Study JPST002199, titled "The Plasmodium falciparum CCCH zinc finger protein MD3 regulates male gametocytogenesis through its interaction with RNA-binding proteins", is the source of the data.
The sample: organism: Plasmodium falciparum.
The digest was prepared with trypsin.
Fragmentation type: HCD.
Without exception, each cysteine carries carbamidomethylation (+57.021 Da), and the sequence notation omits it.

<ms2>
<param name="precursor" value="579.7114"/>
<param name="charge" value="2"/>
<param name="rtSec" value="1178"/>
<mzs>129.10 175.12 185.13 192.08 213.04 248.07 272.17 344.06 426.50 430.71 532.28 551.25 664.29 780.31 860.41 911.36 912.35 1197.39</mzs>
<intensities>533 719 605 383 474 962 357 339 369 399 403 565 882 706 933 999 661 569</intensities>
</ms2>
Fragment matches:
* 175.12 = y(1) +R
* 551.25 = y(4) +MNM
* 780.31 = y(6) +ND
* 911.36 = y(7) +M
* 248.07 = b(2) +SC
Candidate: SCMNDMNMR
Certainty: high
Lower-ranked matches: nothing close
Modified residues: only the fixed ones
Molecular formula: C41H71N15O16S4
Theoretical neutral mass: 1157.4086 Da
Matched intensity: 36%
Backbone bonds with an ion: 4 of 8
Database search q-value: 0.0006
Neutral mass: 1157.408 Da